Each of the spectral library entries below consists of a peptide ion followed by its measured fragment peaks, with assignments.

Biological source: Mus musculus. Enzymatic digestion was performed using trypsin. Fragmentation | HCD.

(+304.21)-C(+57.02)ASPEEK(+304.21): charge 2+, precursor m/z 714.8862
[140.849, 3]; [140.960, 3]
[141.295, 3]; [141.406, 3]
[141.518, 2]; [179.170, 3]
[230.170, 25]; [232.177, 5]
[233.180, 10]; [305.214, 13] "intact tag"
[364.252, 3]; [374.236, 4]
[388.288, 4]; [392.247, 20]
[437.251, 7] "a1"; [445.273, 2]
[451.321, 28] "y1"; [465.246, 30] "b1"
[508.288, 7] "a2"; [519.289, 3]
[522.358, 4]; [536.283, 25] "b2"
[580.364, 19] "y2"; [595.320, 9] "a3"
[605.305, 4] "b3-H2O"; [623.315, 59] "b3"
[645.323, 4]; [650.336, 3]
[669.380, 5]; [705.878, 16] "p-H2O 2+"
[709.407, 3] "y3"; [777.415, 3]
[806.459, 91] "y4"; [821.417, 3] "a5"
[849.411, 18] "b5"; [876.433, 3]
[893.491, 34] "y5"; [906.457, 3]
[907.458, 3]; [950.458, 3] "a6"
[964.528, 29] "y6"; [978.450, 28] "b6"
[996.462, 7]; [1035.562, 4]
[1036.568, 14]; [1037.570, 30]
[1124.554, 16]; [1195.603, 3]
[1196.593, 10]; [1199.600, 22]
[1248.623, 2]; [1249.620, 5]
[1250.609, 7]; [1253.624, 5]
[1254.628, 6]; [1266.640, 40]
[1267.634, 100]; [1271.642, 79]
[1272.644, 92]; [1295.629, 3]
[1298.631, 3]; [1299.635, 3]
[1300.641, 3]; [1302.646, 3]
Conf.: 99%

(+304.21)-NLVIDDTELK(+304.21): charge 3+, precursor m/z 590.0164
[136.076, 2]; [169.134, 3]
[197.128, 5]; [199.071, 5] "int DT-H2O"
[203.103, 5] "int TE-CO"; [213.087, 4] "int TE-H2O"
[217.082, 3] "int DT"; [229.118, 8] "int ID"
[230.170, 3]; [231.061, 4] "int DD"
[231.098, 8] "int TE"; [241.082, 2]
[296.088, 3]; [305.214, 4] "intact tag"
[314.098, 19] "int DDT-H2O"; [316.209, 9]
[324.224, 2]; [328.114, 4]
[332.109, 4] "int DDT"; [344.145, 10] "int IDD"
[372.751, 4]; [388.288, 3]
[418.299, 2]; [419.258, 11] "b1"
[427.182, 6]; [443.141, 4]
[450.318, 4]; [451.320, 90] "y1"
[504.347, 5] "a2"; [517.367, 2]
[529.296, 3]; [531.339, 2]
[532.342, 55] "b2"; [538.302, 5]
[550.388, 2]; [563.402, 5]
[564.404, 70] "y2"; [593.817, 4]
[603.415, 5] "a3"; [618.414, 3]
[619.418, 4]; [630.406, 5]
[631.410, 100] "b3"; [647.441, 7]
[675.437, 4] "y3-H2O"; [693.447, 20] "y3"
[731.499, 2]; [732.502, 3]
[743.492, 2]; [744.494, 43] "b4"
[794.495, 7] "y4"; [859.521, 17] "b5"
[861.546, 2]; [891.511, 2] "y5-H2O"
[909.522, 4] "y5"; [974.547, 20] "b6"
[1006.537, 5] "y6-H2O"; [1024.549, 6] "y6"
[1057.585, 8] "b7-H2O"; [1075.596, 4] "b7"
[1119.624, 3] "y7-H2O"; [1137.632, 3] "y7"
[1186.626, 3] "b8-H2O"; [1204.639, 9] "b8"
Conf.: 99%

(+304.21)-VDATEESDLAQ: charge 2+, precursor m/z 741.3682
[147.076, 41] "y1"; [157.133, 2]
[181.060, 3]; [183.076, 2]
[184.060, 3]; [199.071, 2]
[200.103, 2] "y2-H2O"; [201.087, 12] "y2-NH3"
[201.123, 2]; [203.066, 2] "int SD"
[213.087, 2] "int TE-H2O"; [218.113, 28] "y2"
[230.170, 2]; [231.097, 3] "int TE"
[241.081, 5] "int EE-H2O"; [259.092, 10] "int EE"
[296.087, 2]; [305.214, 3] "intact tag"
[310.103, 2]; [314.098, 7] "int ESD-H2O"
[316.150, 2] "int SDL"; [328.113, 2]
[332.108, 4] "int ESD"; [335.149, 5]
[337.196, 11]; [346.201, 2]
[360.139, 2] "int TEE"; [376.287, 2] "a1"
[387.186, 2] "int SDLA"; [401.717, 18]
[404.283, 11] "b1"; [410.722, 4]
[425.130, 2]; [443.140, 3]
[457.233, 2]; [461.151, 2] "int EESD"
[466.238, 4]; [475.243, 7]
[500.748, 2]; [509.755, 4]
[518.758, 2]; [519.310, 17] "b2"
[558.261, 2]; [567.268, 4]
[590.347, 21] "b3"; [647.368, 2]
[663.399, 2] "a4"; [669.389, 2]
[673.384, 14] "b4-H2O"; [677.342, 23]
[691.394, 40] "b4"; [792.439, 2] "a5"
[802.426, 4] "b5-H2O"; [820.437, 54] "b5"
[921.486, 2] "a6"; [949.479, 17] "b6"
[1018.500, 2] "b7-H2O"; [1036.511, 5] "b7"
[1133.527, 7] "b8-H2O"; [1147.569, 2]
[1151.537, 100] "b8"; [1236.630, 5] "a9"
[1264.624, 23] "b9"; [1335.660, 14] "b10"
Conf.: 99%